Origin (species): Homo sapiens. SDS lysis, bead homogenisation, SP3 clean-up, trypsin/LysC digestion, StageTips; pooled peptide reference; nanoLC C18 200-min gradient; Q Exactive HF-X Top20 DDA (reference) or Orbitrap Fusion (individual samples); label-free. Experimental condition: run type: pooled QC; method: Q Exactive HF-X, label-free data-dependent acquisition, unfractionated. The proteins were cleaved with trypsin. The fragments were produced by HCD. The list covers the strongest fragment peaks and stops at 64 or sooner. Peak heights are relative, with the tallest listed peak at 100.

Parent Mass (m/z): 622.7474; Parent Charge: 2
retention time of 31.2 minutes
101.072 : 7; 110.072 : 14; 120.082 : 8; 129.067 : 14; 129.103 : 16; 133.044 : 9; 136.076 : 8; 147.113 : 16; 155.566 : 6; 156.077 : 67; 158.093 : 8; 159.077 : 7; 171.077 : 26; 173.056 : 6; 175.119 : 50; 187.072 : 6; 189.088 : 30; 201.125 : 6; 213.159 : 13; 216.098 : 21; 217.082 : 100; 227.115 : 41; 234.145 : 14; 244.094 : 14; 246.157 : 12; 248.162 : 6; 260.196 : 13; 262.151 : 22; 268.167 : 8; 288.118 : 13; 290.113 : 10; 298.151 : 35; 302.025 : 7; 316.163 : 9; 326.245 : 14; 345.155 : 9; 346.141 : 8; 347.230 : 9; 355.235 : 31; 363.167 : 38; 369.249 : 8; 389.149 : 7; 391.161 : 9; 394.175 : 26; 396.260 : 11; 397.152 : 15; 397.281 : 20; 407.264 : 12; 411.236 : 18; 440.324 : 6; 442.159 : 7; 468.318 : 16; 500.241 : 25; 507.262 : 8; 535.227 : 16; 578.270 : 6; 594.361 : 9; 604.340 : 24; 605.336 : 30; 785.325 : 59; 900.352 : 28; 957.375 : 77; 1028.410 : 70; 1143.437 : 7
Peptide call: TDAGDYSC(+57.02)EAR - high, 99%
Modified residues: carbamidomethylation on C8
Molecular formula: C48H73N15O22S
Error: +2.2 ppm
Intensity explained: 40%
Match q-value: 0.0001
From protein: Obscurin (OBSCN, Q5VST9)
Taxon: Homo sapiens
Residues the ladder does not order: Y6-S7, C8-E9
Ion assignments:
| m/z | ion |
|---|---|
| 217.082 | b2 |
| 957.375 | y8 |
| 1028.410 | y9 |
| 785.325 | y6 |
| 175.119 | y1 |
| 189.088 | a2 |
| 900.352 | y7 |
| 535.227 | y4 |
| 244.094 | int. DAG |
| 288.118 | b3 |
| 246.157 | y2 |
| 133.044 | C(cam) immonium |
| 136.076 | Y immonium |
| 158.093 | y1-NH3 |
| 1143.437 | y10 |
| 442.159 | b5-H2O |